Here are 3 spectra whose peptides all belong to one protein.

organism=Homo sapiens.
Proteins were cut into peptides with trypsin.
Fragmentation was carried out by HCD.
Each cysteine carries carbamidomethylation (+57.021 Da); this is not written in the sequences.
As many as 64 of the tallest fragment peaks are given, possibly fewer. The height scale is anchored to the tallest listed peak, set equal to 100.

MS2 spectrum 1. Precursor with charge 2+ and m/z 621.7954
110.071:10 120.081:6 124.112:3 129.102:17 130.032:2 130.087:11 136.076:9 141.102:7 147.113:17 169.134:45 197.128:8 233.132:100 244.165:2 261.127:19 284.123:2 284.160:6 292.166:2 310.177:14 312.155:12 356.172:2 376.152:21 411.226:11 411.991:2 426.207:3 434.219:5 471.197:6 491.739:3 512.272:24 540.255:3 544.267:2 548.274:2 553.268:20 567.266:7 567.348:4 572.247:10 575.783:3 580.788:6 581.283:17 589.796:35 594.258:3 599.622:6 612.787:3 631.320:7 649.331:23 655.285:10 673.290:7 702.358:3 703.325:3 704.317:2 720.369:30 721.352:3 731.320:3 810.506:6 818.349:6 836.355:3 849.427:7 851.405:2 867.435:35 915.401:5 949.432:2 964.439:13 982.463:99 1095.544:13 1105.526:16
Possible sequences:
  M[+15.9949]IDFAHTTYK 99%
Ion assignments: 147.113 = y1, 310.177 = y2, 411.226 = y3, 512.272 = y4, 649.331 = y5, 720.369 = y6, 867.435 = y7, 434.219 = y7²⁺, 982.463 = y8, 491.739 = y8²⁺, 1095.544 = y9, 548.274 = y9²⁺, 261.127 = b2, 376.152 = b3, 594.258 = b5, 731.320 = b6, 129.102 = y1-H2O, 130.087 = y1-NH3, 292.166 = y2-H2O, 631.320 = y5-H2O, 702.358 = y6-H2O, 849.427 = y7-H2O, 964.439 = y8-H2O, 197.128 = b2-CH4SO, 312.155 = b3-CH4SO, 915.401 = b8-H2O, 233.132 = a2, 703.325 = a6, 589.796 = prec-CH4SO²⁺, 612.787 = prec-H2O²⁺, 356.172 = internal FAH, 471.197 = internal DFAH, 110.071 = immonium H, 120.081 = immonium F, 136.076 = immonium Y

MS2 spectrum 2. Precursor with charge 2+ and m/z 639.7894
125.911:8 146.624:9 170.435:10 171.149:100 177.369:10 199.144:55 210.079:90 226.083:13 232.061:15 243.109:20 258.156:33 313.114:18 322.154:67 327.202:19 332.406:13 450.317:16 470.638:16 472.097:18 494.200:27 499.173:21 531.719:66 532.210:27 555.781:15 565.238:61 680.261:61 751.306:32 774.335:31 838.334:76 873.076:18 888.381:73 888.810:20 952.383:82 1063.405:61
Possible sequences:
  VVQNSADAGDM[+15.9949]R 99%
Ion assignments: 322.154 = y2, 494.200 = y4, 565.238 = y5, 680.261 = y6, 751.306 = y7, 838.334 = y8, 952.383 = y9, 199.144 = b2, 327.202 = b3, 258.156 = y2-CH4SO, 774.335 = y8-CH4SO, 888.381 = y9-CH4SO, 1063.405 = y10-NH3, 531.719 = y10-H2O²⁺, 532.210 = y10-NH3²⁺, 171.149 = a2, 243.109 = internal QN

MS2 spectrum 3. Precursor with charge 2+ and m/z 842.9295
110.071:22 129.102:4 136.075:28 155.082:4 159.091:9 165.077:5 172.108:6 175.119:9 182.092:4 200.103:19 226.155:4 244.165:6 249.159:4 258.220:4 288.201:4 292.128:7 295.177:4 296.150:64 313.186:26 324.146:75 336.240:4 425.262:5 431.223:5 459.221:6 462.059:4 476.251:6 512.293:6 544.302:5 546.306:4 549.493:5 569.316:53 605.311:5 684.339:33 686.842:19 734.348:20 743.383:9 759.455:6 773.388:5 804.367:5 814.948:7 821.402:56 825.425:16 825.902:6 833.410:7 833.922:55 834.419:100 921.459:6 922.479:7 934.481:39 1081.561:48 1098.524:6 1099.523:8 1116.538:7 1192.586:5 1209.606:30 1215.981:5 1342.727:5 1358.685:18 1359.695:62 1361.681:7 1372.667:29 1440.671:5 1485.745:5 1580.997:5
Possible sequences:
  QALYQFLHN[+0.9840]GSHLR 99%
Ion assignments: 175.119 = y1, 288.201 = y2, 425.262 = y3, 512.293 = y4, 569.316 = y5, 684.339 = y6, 821.402 = y7, 934.481 = y8, 1081.561 = y9, 1209.606 = y10, 605.311 = y10²⁺, 1372.667 = y11, 686.842 = y11²⁺, 1485.745 = y12, 743.383 = y12²⁺, 200.103 = b2, 313.186 = b3, 476.251 = b4, 1116.538 = b9, 804.367 = y7-NH3, 1192.586 = y10-NH3, 182.092 = b2-H2O, 295.177 = b3-H2O, 459.221 = b4-NH3, 734.348 = b6-NH3, 1098.524 = b9-H2O, 1099.523 = b9-NH3, 172.108 = a2, 833.922 = prec-H2O²⁺, 834.419 = prec-NH3²⁺, 292.128 = internal YQ, 110.071 = immonium H, 136.075 = immonium Y

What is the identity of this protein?
Inositol hexakisphosphate kinase 3 (IP6K3, Q96PC2).

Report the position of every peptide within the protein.
VVQNSADAGDMR (2-13), QALYQFLHNGSHLR (282-295), MIDFAHTTYK (367-376).

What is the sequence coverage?
Covered: 36 of 410 residues = 9%.